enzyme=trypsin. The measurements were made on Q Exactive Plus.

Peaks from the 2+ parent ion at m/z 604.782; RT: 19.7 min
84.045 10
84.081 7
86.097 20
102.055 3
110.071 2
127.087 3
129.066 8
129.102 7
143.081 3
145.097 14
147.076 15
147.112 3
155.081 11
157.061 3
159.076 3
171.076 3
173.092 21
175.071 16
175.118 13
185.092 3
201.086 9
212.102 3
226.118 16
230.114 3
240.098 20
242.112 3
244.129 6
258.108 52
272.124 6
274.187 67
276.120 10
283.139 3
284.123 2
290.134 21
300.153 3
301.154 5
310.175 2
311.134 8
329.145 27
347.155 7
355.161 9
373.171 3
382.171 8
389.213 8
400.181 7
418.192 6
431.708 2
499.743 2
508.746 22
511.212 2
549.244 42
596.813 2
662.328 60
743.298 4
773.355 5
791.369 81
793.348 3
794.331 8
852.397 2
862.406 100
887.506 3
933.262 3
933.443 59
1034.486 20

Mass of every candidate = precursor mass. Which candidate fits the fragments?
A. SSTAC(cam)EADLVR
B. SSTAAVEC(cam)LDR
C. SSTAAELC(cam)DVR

It is C, SSTAAELC(cam)DVR.

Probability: 99%
Peak identities: 84.045 (imm(E-H2O)); 86.097 (imm(L/I)); 102.055 (imm(E)); 143.081 (int AA); 145.097 (int TA-CO); 147.076 (a2+); 155.081 (int TA-H2O); 157.061 (b2-H2O+); 173.092 (int TA); 175.071 (b2+); 175.118 (y1+); 201.086 (int AE); 226.118 (int TAA-H2O); 244.129 (int TAA); 258.108 (b3-H2O+); 272.124 (int AAE); 274.187 (y2+); 276.120 (b3+); 329.145 (b4-H2O+); 347.155 (b4+); 373.171 (int TAAE); 389.213 (y3+); 400.181 (b5-H2O+); 418.192 (b5+); 431.708 (y7++); 508.746 (y9-H2O++); 549.244 (y4+); 662.328 (y5+); 773.355 (y6-H2O+); 791.369 (y6+); 862.406 (y7+); 933.443 (y8+); 1034.486 (y9+)